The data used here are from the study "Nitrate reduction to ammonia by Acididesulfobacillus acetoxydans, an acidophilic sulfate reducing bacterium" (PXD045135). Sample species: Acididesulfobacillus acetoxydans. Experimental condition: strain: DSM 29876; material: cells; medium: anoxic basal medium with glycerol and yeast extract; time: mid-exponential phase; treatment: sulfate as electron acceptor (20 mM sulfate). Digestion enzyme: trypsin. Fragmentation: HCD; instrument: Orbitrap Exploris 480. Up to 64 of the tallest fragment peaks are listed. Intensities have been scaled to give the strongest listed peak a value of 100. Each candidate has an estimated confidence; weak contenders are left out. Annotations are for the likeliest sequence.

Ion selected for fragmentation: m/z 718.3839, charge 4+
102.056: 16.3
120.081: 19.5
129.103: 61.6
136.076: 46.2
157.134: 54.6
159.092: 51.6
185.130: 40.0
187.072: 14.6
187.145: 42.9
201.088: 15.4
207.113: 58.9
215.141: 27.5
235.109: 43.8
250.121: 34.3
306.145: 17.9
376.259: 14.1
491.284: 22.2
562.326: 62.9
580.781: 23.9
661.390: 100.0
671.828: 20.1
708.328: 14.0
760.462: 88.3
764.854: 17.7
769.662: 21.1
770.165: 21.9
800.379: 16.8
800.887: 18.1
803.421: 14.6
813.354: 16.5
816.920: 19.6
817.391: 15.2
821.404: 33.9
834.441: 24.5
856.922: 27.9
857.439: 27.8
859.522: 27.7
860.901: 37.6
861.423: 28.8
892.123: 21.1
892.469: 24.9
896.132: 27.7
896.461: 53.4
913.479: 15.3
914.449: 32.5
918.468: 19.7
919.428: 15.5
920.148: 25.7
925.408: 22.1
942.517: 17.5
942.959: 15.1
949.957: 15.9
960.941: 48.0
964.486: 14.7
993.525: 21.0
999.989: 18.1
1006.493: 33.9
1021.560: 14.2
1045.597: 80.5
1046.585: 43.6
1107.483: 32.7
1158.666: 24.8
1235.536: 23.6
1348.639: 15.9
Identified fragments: 376.259: y3, 491.284: y4, 562.326: y5, 661.390: y6, 760.462: y7, 859.522: y8, 1045.597: y10, 1158.666: y11, 1021.560: y19^2, 896.132: y24^3, 185.130: b2, 800.379: b14^2, 856.922: b15^2, 1006.493: b18^2, 129.103: y1-H2O, 157.134: a2, 102.056: imm. E, 120.081: imm. F, 159.092: imm. W, 800.887: b14^2 isotope, 896.461: y24^3 isotope
Top candidate: IAWEEAEHASKFAELLGEVVVADTKK
Chance of being right: 90%
Other possibilities: none
Mods: none | Monoisotopic mass: 2869.4862 Da | Share of listed intensity explained: 44% | Bonds covered: 11 of 25 | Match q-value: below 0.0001 | Protein: Ferritin- like diiron domain protein (DEACI_0288, A0A8S0WDX7) | Protein positions: 98-123 | Precursor neutral mass: 2869.506 Da | Order taken from the database: I1-A2, W3-E7, H8-E14, G17-E18, T24-K26